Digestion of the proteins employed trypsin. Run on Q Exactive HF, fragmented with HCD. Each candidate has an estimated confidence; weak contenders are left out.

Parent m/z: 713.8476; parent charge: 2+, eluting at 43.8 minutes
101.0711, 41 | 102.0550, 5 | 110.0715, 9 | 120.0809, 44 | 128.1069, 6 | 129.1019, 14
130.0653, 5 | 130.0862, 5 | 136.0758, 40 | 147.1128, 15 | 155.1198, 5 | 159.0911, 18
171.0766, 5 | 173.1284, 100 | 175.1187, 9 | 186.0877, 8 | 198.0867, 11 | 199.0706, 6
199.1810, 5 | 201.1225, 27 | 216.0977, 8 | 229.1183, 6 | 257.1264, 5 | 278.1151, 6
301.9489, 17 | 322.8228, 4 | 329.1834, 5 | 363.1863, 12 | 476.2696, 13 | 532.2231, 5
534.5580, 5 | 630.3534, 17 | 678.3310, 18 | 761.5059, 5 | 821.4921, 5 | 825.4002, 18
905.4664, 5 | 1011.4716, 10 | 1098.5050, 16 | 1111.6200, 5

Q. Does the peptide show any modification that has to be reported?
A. Negative.

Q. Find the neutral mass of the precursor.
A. The neutral mass is 1425.681 Da, from (m/z − 1.00728) × 2.

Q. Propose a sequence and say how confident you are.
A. TVQSWFSDLSEK
Estimated confidence: 99%
Competing matches: none

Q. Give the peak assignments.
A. 101.0711 = imm(Q), 102.0550 = imm(E), 120.0809 = imm(F), 129.1019 = y1-H2O, 130.0862 = y1-NH3, 147.1128 = y1, 159.0911 = imm(W), 173.1284 = a2, 198.0867 = internal-QS-H2O, 201.1225 = b2, 216.0977 = internal-QS, 229.1183 = internal-DL, 329.1834 = b3, 363.1863 = y3, 476.2696 = y4, 678.3310 = y6, 825.4002 = y7, 1011.4716 = y8, 1098.5050 = y9

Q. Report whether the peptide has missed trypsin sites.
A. Zero.

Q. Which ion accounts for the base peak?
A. The peak at m/z 173.1284 is assigned to a2, which represents the first 2 residues (TV), charge 1+, minus CO.

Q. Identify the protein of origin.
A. Ricin B lectin domain-containing protein (G6F51_003906, A0A9P7CDP2, Rhizopus oryzae), residues 4978 to 4989; the same sequence is also encoded elsewhere (other genes: 1).

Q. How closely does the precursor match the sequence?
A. Theoretical m/z 713.8461; mass error +2.1 ppm.